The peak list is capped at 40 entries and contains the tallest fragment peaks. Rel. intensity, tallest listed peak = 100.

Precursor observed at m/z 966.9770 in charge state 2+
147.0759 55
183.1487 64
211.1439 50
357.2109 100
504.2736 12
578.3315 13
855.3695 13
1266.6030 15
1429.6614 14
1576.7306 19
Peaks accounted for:
147.0759: y1
357.2109: y3
504.2736: y4
578.3315: b5
1266.6030: b11
1429.6614: b12
1576.7306: b13
183.1487: int PI-CO
211.1439: int PI
Proposed sequence: VELVHTTEGWNYFPIQ
Probability correct: 90%
Error: -1.2 ppm; Explained intensity: 96%; From protein: N-alpha-acetyltransferase 35, NatC auxiliary subunit (MAK10, Q02197); Location: 708-723; Protein's organism: Saccharomyces cerevisiae; Measured neutral mass: 1931.939 Da; Specificity: one end was not made by the enzyme; Order taken from the database: V1-H5, T6-N11, P14-I15

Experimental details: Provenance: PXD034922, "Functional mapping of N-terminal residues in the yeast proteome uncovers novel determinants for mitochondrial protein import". Species of origin: Saccharomyces cerevisiae. Sample details: strain: BY4741; material: cells; genotype: MAK3-protein A tagged; treatment: bait Mak3p (NatC); extract: IgG affinity purification of translating ribosomes (sel-TRAP). The digest was prepared with trypsin. Setup: Q Exactive, HCD.